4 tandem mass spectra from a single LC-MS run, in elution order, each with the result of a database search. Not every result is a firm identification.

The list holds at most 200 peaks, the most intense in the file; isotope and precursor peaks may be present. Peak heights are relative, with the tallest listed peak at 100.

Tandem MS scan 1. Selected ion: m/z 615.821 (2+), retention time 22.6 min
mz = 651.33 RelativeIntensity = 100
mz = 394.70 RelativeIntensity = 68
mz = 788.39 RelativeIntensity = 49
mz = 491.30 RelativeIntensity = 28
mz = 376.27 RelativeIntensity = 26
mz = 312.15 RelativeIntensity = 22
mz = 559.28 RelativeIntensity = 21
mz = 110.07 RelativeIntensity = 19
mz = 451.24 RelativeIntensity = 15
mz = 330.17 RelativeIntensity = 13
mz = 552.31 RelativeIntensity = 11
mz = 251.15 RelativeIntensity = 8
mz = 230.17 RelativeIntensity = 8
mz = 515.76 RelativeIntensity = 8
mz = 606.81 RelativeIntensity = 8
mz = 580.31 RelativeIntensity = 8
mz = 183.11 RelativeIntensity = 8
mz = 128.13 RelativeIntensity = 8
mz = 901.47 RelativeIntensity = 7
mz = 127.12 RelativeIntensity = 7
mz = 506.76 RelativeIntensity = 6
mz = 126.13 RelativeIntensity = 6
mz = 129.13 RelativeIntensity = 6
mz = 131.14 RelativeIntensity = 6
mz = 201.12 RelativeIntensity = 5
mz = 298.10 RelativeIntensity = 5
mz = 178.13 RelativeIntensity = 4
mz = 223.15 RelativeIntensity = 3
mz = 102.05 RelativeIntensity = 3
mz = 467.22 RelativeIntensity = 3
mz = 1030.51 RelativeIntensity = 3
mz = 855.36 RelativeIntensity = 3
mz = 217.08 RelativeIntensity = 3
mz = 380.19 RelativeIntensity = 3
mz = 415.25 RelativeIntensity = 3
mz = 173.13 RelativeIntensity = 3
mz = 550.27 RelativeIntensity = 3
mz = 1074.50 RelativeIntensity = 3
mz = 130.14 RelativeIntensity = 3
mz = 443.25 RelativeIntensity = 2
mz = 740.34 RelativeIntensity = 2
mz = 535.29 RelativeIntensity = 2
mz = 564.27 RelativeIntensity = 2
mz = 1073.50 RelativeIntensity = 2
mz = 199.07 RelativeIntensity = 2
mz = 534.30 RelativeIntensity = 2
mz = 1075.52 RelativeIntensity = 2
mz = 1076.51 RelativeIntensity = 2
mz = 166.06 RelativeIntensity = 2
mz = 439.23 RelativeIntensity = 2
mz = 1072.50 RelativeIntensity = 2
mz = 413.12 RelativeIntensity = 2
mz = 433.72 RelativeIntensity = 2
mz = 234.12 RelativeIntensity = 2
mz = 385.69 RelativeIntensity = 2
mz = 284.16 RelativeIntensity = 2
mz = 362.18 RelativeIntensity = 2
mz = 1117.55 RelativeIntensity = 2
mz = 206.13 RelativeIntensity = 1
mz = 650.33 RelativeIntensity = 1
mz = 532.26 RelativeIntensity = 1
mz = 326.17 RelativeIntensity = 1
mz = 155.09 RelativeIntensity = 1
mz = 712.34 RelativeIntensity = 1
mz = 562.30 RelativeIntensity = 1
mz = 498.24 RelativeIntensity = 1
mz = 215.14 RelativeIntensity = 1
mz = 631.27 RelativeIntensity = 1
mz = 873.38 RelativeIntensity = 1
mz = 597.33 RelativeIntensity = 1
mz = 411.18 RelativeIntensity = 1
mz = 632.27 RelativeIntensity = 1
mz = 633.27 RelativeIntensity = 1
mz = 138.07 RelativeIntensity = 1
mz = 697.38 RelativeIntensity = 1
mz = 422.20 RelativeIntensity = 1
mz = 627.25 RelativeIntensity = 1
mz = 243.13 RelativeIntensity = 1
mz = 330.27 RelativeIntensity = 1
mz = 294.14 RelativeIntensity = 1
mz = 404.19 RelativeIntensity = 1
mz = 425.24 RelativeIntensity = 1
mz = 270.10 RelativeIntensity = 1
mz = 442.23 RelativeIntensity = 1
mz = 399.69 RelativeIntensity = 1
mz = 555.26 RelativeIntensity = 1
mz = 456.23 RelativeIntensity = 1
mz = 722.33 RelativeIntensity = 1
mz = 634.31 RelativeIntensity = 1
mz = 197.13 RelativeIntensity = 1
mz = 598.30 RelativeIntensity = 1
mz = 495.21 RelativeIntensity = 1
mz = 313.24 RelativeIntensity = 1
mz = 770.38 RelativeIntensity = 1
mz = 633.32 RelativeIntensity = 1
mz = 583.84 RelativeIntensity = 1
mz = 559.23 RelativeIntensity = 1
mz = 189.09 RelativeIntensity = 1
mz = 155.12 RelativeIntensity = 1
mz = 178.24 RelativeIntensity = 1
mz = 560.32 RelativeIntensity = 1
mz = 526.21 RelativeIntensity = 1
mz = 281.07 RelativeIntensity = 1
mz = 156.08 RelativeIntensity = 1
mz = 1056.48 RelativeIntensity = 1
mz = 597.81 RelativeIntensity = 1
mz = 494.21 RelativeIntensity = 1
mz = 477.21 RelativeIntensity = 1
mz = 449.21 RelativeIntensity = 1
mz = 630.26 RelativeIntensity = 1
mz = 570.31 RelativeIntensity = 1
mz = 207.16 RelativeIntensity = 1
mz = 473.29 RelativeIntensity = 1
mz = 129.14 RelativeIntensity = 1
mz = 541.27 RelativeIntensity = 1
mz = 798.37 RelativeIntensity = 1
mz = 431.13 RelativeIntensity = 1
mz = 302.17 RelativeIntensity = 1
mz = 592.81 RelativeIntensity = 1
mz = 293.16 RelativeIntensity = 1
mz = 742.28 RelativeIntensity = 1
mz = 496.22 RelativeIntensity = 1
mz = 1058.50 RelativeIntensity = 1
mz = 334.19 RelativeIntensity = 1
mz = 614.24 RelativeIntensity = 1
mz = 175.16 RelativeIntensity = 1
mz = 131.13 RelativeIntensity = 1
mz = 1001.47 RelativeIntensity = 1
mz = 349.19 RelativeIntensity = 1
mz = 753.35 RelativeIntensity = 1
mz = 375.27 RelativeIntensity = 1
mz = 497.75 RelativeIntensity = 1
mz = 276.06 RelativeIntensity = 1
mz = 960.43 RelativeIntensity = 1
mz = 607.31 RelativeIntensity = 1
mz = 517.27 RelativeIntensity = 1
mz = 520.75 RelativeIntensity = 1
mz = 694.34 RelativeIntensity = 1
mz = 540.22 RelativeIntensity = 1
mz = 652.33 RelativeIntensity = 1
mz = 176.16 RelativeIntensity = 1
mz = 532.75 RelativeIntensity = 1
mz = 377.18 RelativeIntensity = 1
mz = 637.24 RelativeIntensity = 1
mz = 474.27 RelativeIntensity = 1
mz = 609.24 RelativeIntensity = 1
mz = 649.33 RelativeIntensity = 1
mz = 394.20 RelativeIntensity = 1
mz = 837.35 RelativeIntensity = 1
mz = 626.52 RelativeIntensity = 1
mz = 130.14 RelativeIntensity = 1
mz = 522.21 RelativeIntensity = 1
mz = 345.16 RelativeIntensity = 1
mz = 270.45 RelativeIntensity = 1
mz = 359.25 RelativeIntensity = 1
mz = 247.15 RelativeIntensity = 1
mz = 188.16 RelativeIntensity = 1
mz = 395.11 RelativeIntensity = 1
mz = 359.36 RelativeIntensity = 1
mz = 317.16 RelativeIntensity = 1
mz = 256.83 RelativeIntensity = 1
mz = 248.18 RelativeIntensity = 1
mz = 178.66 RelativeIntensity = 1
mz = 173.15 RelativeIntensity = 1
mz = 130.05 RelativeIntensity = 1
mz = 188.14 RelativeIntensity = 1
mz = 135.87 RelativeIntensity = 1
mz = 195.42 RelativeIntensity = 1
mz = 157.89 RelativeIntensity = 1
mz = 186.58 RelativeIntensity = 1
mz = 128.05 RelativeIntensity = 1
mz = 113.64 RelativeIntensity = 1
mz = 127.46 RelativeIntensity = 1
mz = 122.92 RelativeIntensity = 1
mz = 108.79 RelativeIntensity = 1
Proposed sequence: LSELHC[Carbamidomethyl]DK[TMT6plex] (confident, 99%)
Modified residues: carbamidomethylation on C6 and a TMT 6/10/11-plex tag on K8 | Backbone bonds with an ion: 7 of 7 | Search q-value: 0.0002
Ions assigned:
102.05: immonium E
110.07: immonium H
126.13: reporter ion
127.12: reporter ion
128.13: reporter ion
129.13: reporter ion
129.14: reporter ion
130.14: reporter ion
130.14: reporter ion
131.13: reporter ion
131.14: reporter ion
173.13: a2
183.11: b2-H2O
189.09: internal SE-CO
199.07: internal SE-H2O
201.12: b2
215.14: internal EL-CO
217.08: internal SE
223.15: internal LH-CO
230.17: cleaved tag
243.13: internal EL
251.15: internal LH
270.10: internal HC[Carbamidomethyl]-CO
276.06: internal C[Carbamidomethyl]D
298.10: internal HC[Carbamidomethyl]
302.17: a3
312.15: b3-H2O
330.17: b3
359.25: y1-NH3
362.18: internal ELH-H2O
376.27: y1
380.19: internal ELH
385.69: y4-H2O++
394.70: y4++
411.18: internal LHC[Carbamidomethyl]
413.12: internal HC[Carbamidomethyl]D
415.25: a4
425.24: b4-H2O
442.23: y5-H2O++
443.25: b4
451.24: y5++
467.22: internal SELH
473.29: y2-H2O
474.27: y2-NH3
491.30: y2
506.76: y6-H2O++
515.76: y6++
526.21: internal LHC[Carbamidomethyl]D
540.22: internal ELHC[Carbamidomethyl]
550.27: y7-H2O++
552.31: a5
559.28: y7++
562.30: b5-H2O
580.31: b5
606.81: parent-H2O++
607.31: parent-NH3++
633.32: y3-H2O
634.31: y3-NH3
651.33: y3
652.33: y3 13C
712.34: a6
722.33: b6-H2O
740.34: b6
770.38: y4-H2O
788.39: y4
837.35: b7-H2O
855.36: b7
901.47: y5
1030.51: y6
1117.55: y7

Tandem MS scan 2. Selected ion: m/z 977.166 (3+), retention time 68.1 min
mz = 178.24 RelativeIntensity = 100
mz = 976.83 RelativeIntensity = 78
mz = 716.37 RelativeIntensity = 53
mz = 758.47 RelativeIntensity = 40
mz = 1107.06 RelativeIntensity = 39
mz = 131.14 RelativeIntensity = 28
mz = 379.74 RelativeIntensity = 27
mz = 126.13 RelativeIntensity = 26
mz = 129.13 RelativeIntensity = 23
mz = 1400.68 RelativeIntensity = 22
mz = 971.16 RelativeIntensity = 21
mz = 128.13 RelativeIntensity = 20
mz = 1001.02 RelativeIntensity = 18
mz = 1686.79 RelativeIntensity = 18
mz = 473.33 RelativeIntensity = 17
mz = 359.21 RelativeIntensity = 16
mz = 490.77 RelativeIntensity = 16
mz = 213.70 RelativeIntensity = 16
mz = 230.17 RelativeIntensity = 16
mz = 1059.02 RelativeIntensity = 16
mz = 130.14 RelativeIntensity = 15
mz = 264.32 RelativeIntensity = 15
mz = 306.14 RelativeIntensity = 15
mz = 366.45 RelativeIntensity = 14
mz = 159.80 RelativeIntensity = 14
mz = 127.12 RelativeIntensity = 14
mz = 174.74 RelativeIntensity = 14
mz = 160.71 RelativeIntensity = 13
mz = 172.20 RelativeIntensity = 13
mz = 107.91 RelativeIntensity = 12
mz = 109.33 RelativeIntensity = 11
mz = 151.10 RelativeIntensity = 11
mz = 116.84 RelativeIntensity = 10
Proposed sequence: [TMT6plex]-EIEDPDDQK[TMT6plex]PEDWDERPK[TMT6plex] isolated at M+1 (fairly confident, 90%)
Modified residues: a TMT 6/10/11-plex tag on the N-terminus, a TMT 6/10/11-plex tag on K9 and a TMT 6/10/11-plex tag on K18 | Backbone bonds with an ion: 6 of 17 | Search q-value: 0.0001
Ions assigned:
126.13: reporter ion
127.12: reporter ion
128.13: reporter ion
129.13: reporter ion
130.14: reporter ion
131.14: reporter ion
230.17: cleaved tag
359.21: b1
379.74: y4++
473.33: y2
716.37: b4
758.47: y4
971.16: parent-NH3+++
976.83: parent+++
1001.02: y12++
1107.06: y14++
1400.68: y9

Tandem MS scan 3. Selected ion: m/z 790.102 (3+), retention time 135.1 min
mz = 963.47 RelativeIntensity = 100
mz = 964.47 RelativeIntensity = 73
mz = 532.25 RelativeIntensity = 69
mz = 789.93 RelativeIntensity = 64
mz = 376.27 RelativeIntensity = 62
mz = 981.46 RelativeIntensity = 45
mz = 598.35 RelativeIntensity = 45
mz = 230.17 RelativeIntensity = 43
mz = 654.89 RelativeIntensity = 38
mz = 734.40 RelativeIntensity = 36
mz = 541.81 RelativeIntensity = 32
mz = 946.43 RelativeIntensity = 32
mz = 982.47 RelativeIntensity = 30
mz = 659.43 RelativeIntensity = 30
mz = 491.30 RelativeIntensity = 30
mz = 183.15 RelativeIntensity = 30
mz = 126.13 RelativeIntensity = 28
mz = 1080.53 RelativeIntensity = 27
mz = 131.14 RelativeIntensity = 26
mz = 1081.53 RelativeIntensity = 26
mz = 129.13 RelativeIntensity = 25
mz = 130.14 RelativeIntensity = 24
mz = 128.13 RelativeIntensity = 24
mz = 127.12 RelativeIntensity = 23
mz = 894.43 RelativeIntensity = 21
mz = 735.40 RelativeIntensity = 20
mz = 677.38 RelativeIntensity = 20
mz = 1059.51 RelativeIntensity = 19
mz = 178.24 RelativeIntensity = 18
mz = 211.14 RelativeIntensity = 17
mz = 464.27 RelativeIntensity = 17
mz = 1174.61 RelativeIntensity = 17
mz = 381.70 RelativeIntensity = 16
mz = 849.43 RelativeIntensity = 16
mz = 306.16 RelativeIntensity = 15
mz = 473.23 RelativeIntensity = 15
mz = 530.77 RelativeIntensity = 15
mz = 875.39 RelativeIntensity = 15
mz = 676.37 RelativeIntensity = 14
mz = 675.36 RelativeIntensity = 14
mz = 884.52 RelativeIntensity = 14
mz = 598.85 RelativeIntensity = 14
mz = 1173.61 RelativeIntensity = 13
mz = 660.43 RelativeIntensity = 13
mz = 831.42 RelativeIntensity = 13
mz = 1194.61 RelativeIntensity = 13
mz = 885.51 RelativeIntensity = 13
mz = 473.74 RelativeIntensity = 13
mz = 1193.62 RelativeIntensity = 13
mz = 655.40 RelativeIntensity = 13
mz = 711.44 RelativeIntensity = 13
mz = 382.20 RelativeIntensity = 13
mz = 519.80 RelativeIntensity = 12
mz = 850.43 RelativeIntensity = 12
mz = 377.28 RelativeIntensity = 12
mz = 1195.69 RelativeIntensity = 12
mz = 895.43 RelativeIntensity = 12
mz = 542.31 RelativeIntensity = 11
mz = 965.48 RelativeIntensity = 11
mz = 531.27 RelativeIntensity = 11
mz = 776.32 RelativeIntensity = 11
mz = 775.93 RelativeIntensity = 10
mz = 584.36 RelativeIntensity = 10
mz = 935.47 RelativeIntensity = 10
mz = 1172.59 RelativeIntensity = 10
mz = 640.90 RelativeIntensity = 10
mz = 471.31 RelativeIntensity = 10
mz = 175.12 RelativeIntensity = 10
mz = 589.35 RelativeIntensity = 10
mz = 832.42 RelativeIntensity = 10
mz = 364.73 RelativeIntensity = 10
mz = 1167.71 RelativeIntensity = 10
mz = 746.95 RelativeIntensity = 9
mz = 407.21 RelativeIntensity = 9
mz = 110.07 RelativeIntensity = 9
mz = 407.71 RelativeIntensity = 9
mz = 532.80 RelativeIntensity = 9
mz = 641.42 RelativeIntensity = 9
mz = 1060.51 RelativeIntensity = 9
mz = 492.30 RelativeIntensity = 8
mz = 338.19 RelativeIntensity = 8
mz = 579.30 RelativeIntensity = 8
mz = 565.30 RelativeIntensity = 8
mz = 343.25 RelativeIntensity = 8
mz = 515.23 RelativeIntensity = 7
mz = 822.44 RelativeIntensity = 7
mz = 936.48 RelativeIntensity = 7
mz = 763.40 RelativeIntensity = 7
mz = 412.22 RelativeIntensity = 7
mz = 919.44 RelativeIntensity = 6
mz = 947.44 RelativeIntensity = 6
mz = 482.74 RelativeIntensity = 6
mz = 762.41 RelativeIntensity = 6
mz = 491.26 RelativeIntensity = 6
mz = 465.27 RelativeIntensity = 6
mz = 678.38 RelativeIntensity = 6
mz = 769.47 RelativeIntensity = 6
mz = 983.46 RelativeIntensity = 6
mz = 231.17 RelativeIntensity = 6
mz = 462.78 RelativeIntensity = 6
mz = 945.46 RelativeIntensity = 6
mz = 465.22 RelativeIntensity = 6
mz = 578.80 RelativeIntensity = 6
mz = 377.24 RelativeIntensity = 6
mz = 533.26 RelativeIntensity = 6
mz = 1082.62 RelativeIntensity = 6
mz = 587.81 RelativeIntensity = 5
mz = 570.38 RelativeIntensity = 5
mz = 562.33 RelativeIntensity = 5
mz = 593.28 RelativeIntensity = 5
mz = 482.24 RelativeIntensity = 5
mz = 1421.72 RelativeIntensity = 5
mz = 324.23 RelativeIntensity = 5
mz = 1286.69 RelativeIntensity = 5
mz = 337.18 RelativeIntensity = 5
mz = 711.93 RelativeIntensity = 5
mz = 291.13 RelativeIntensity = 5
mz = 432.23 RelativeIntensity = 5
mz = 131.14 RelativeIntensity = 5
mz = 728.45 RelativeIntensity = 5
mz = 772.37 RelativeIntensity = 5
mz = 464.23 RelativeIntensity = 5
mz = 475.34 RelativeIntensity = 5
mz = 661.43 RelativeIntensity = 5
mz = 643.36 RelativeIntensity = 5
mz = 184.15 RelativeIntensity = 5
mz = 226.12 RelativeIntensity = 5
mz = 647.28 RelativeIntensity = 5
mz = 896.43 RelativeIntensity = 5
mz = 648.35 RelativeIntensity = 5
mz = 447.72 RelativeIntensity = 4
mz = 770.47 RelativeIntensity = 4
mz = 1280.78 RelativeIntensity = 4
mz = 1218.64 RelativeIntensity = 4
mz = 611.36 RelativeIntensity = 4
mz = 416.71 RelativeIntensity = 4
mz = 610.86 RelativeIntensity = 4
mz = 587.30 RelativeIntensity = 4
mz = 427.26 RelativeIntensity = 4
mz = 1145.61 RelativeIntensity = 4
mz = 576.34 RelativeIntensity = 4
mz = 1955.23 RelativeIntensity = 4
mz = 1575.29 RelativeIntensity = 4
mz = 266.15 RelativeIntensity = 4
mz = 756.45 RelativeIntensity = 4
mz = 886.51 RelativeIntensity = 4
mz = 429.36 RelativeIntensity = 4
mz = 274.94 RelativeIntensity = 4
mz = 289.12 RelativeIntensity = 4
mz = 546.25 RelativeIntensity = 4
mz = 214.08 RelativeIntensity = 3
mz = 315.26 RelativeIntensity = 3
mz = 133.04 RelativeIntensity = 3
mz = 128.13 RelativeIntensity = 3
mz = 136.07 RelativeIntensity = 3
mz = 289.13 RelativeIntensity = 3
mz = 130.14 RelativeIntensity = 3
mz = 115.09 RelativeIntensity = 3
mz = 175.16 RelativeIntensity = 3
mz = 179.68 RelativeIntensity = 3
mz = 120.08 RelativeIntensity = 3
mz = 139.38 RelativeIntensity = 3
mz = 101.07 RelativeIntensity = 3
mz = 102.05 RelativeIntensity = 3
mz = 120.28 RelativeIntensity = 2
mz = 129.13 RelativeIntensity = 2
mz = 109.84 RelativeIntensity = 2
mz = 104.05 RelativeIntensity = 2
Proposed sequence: [TMT6plex]-REQIPAGTLLLAVEDPEMR isolated at M+1 (confident, 99%)
Modified residues: a TMT 6/10/11-plex tag on the N-terminus | Backbone bonds with an ion: 13 of 18 | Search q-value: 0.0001
Ions assigned:
101.07: immonium Q
102.05: immonium E
104.05: immonium M
126.13: reporter ion
127.12: reporter ion
128.13: reporter ion
128.13: reporter ion
129.13: reporter ion
129.13: reporter ion
130.14: reporter ion
130.14: reporter ion
131.14: reporter ion
131.14: reporter ion
175.12: y1
226.12: internal PAG
230.17: cleaved tag
231.17: cleaved tag 13C
289.13: y2-NH3
306.16: y2
427.26: b5++
462.78: b6++
515.23: y4-NH3
532.25: y4
532.80: b8-H2O++
533.26: y4 13C
541.81: b8++
542.31: b8++ 13C
589.35: b9-H2O++
598.35: b9++
598.85: b9++ 13C
647.28: y5
654.89: b10++
655.40: b10++ 13C
711.44: b11++
711.93: b11++ 13C
728.45: a4
746.95: b12++
756.45: b4
776.32: y6
875.39: y7
946.43: y8
947.44: y8 13C
1059.51: y9
1060.51: y9 13C
1167.71: a9
1172.59: y10
1195.69: b9

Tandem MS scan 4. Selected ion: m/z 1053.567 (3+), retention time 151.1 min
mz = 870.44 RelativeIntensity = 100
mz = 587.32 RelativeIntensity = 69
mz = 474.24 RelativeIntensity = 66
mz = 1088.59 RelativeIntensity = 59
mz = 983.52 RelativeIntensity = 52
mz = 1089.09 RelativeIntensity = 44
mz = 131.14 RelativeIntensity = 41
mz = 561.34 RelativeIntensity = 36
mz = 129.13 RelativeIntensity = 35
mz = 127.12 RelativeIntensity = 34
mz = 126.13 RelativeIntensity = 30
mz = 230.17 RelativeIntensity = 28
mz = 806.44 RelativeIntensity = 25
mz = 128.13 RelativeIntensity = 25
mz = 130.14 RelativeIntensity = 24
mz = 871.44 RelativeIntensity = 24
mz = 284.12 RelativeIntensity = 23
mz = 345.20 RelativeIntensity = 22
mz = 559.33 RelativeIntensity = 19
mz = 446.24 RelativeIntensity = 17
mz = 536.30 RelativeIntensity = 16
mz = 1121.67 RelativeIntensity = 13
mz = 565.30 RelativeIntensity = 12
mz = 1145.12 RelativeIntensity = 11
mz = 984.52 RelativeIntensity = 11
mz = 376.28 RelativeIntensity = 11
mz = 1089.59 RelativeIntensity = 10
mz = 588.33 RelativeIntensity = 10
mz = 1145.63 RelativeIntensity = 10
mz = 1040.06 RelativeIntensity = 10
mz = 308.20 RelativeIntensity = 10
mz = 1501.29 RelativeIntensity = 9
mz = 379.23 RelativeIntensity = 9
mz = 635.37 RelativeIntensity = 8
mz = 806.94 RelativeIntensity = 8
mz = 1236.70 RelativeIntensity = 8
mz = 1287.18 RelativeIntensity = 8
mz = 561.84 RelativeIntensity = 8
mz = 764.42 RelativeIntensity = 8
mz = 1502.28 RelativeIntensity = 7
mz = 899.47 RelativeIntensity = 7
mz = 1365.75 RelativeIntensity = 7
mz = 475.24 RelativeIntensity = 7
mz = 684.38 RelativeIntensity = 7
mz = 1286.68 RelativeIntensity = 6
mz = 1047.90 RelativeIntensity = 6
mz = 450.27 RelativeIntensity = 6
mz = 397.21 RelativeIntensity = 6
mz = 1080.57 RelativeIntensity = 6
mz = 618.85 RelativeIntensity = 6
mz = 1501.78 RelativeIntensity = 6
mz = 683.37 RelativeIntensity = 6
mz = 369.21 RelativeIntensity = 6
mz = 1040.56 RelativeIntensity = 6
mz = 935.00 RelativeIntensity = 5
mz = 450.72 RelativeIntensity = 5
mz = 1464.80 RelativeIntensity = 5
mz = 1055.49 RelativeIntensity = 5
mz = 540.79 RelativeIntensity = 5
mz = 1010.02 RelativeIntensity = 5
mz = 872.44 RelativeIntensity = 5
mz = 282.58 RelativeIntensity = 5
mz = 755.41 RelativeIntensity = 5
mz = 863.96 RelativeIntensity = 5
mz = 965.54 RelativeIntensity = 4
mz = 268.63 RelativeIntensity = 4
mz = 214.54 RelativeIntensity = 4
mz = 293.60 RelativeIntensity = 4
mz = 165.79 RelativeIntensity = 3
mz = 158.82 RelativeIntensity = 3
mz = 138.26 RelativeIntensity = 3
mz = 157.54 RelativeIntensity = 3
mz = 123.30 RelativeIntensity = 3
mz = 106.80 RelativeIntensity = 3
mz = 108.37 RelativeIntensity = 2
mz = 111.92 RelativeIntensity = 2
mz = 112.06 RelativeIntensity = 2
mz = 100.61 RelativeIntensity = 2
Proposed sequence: [TMT6plex]-DELPADLPPLAADFVEDK[TMT6plex]EVC[Carbamidomethyl]K[TMT6plex] (leaning, 75%)
Ions assigned:
126.13: reporter ion
127.12: reporter ion
128.13: reporter ion
129.13: reporter ion
130.14: reporter ion
131.14: reporter ion
230.17: cleaved tag
284.12: internal PAD
308.20: internal LPP
345.20: b1
376.28: y1
379.23: internal PPLA
397.21: internal LPAD
446.24: a2
450.27: internal PPLAA
474.24: b2
475.24: b2 13C
536.30: y2
559.33: a3
561.34: y5++
561.84: y5++ 13C
565.30: internal PPLAAD
587.32: b3
588.33: b3 13C
618.85: y6++
635.37: y3
683.37: y7++
684.38: b4
755.41: b5
764.42: y4
806.44: y9++
806.94: y9++ 13C
863.96: y10++
870.44: b6
871.44: b6 13C
872.44: b6 13C2
899.47: y11++
935.00: y12++
983.52: b7
984.52: b7 13C
1040.06: y14++
1040.56: y14++ 13C
1047.90: parent-NH3+++
1080.57: b8
1088.59: y15++
1089.09: y15++ 13C
1089.59: y15++ 13C2
1121.67: y5
1145.12: y16++
1145.63: y16++ 13C
1236.70: y6
1286.68: y19++
1287.18: y19++ 13C
1365.75: y7
1464.80: y8

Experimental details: The specimen is from Felis catus. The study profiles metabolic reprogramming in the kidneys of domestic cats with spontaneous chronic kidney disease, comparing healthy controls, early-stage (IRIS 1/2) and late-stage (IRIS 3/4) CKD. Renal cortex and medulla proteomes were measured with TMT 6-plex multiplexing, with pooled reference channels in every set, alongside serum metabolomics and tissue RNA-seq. Sample details: material: kidney cortex. The protease used was trypsin. The mass spectrometer was Orbitrap Fusion Lumos.